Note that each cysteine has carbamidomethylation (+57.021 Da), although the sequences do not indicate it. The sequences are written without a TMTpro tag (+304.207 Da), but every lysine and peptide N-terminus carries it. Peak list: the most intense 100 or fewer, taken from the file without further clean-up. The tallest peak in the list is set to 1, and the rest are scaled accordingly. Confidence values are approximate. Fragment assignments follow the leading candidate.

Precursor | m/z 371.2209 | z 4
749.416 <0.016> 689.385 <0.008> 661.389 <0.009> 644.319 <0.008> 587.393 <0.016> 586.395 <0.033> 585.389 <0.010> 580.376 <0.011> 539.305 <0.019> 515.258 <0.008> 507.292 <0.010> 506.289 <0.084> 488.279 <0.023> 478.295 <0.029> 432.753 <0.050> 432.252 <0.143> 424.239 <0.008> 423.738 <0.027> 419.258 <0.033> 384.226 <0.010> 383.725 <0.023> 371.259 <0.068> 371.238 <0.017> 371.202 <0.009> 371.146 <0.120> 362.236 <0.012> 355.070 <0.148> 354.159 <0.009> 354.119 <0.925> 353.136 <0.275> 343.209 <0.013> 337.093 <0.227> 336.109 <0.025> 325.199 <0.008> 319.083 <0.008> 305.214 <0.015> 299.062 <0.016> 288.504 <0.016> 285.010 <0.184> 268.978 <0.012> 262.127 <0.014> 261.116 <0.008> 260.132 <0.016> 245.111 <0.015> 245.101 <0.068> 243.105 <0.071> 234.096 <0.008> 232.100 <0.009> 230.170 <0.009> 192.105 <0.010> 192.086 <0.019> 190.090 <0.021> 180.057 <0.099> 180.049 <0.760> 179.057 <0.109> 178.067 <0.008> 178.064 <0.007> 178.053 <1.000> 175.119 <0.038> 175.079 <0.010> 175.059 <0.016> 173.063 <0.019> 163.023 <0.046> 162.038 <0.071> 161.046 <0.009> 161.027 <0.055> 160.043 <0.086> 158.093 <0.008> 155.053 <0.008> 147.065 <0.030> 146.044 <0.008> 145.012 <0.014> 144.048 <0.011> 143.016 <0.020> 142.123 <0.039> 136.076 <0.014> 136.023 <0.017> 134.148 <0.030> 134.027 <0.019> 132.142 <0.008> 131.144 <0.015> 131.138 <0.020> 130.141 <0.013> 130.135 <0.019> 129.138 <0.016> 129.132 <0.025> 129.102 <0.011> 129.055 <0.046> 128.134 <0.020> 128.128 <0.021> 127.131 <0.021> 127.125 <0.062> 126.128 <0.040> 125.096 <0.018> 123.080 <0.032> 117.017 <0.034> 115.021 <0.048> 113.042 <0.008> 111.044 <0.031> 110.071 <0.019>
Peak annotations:
m/z 175.119: y1 +R
m/z 539.305: y4 +HQV
m/z 383.725: y6++ +AR
m/z 432.252: y7++ +P
m/z 288.504: y7+++
m/z 362.236: b1 +G
m/z 419.258: b2 +G
m/z 506.289: b3 +S
m/z 158.093: y1-NH3
m/z 749.416: y6-NH3
m/z 423.738: y7-NH3++
m/z 488.279: b3-H2O
m/z 478.295: a3
m/z 110.071: immonium H
m/z 305.214: intact tag
m/z 126.128: tag reporter
m/z 127.125: tag reporter
m/z 127.131: tag reporter
m/z 128.128: tag reporter
m/z 128.134: tag reporter
m/z 129.132: tag reporter
m/z 129.138: tag reporter
m/z 130.135: tag reporter
m/z 130.141: tag reporter
m/z 131.138: tag reporter
m/z 131.144: tag reporter
m/z 132.142: tag reporter
m/z 134.148: tag reporter
m/z 384.226: y6++ isotope
m/z 424.239: y7-NH3++ isotope
m/z 432.753: y7++ isotope
m/z 507.292: b3 isotope
Rank 1: GGSLPARHQVR - 0.90
PTMs: only the fixed ones | Elemental formula: C57[13C]7H109N21[15N]2O17 | Share of listed intensity explained: 15% | Bond coverage: 7 of 10 | Organism: Mus musculus

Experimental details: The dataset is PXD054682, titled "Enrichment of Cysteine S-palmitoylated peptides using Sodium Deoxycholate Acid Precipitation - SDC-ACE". Organisms in this study: Acyrthosiphon pisum and Mus musculus. The sample: material: tissue membrane protein fraction (pooled TMT mix of six tissues); tmt channels: kidney, heart, brain, liver, brown adipose tissue, white adipose tissue (2 replicates each), tissue mixture; extract: SDC-ACE enriched de-palmitoylated peptides; method: TMTpro labelling, high pH RP fractionation, Orbitrap Exploris 480, HCD; fraction: high pH fraction 04. Digestion: trypsin. Fragmentation mode: HCD.